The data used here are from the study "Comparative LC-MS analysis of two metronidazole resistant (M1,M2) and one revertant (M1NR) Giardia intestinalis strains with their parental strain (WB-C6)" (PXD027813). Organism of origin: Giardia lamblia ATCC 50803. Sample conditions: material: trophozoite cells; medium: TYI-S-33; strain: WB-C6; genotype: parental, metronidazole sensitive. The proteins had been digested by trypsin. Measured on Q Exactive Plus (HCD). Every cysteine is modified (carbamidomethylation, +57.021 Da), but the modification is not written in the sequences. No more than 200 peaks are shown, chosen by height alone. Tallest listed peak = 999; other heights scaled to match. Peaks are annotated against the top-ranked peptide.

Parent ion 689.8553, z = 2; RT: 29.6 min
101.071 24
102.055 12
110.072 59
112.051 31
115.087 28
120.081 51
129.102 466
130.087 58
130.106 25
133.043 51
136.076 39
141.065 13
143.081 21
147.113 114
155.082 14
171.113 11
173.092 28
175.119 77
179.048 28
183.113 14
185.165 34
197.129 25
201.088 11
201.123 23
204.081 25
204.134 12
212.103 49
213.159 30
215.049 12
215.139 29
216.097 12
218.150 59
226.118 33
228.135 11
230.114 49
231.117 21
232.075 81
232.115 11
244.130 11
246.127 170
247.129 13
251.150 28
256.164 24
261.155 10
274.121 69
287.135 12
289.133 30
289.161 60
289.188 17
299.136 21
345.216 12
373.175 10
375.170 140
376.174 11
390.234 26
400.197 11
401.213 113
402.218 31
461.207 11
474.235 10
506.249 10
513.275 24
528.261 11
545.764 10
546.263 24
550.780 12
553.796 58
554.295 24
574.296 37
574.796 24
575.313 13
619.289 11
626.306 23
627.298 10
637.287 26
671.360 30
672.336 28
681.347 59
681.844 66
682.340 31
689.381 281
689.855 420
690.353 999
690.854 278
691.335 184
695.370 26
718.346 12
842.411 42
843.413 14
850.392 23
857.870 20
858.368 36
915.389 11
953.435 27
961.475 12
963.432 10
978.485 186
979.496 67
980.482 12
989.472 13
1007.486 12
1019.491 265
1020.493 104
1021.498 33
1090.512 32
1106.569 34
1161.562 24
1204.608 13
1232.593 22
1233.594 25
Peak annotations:
- y1 +K, 147.113
- y2 +A, 218.150
- y3 +A, 289.188
- y4 +T, 390.234
- b3 +RNE, 400.197
- b4 +L, 513.275
- b7 +NSQ, 842.411
- b8 +F, 989.472
- b9 +T, 1090.512
- b9²⁺, 545.764
- b10 +A, 1161.562
- b11 +A, 1232.593
- y1-H2O, 129.102
- y1-NH3, 130.087
- y2-NH3, 201.123
- y10-NH3²⁺, 546.263
- y11-H2O, 1204.608
- precursor-NH3²⁺, 681.347
- precursor²⁺, 689.855
- imm. Q, 101.071
- imm. E, 102.055
- imm. F, 120.081
- y1-H2O+i, 130.106
- precursor-NH3²⁺+i, 681.844
- precursor-NH3²⁺+2i, 682.340
- b7+i, 843.413
- b11+i, 1233.594
Sequence: RNELNSQFTAAK
Posterior probability: 0.99
Mass error: -2.9 ppm | Backbone bonds with an ion: 7 of 11 | Source protein: Cilia- and flagella-associated protein 45 (GL50803_0013372, A8BWS4) | Precursor neutral mass: 1377.696 Da | Order not shown by the fragments: R1-E3, N5-Q7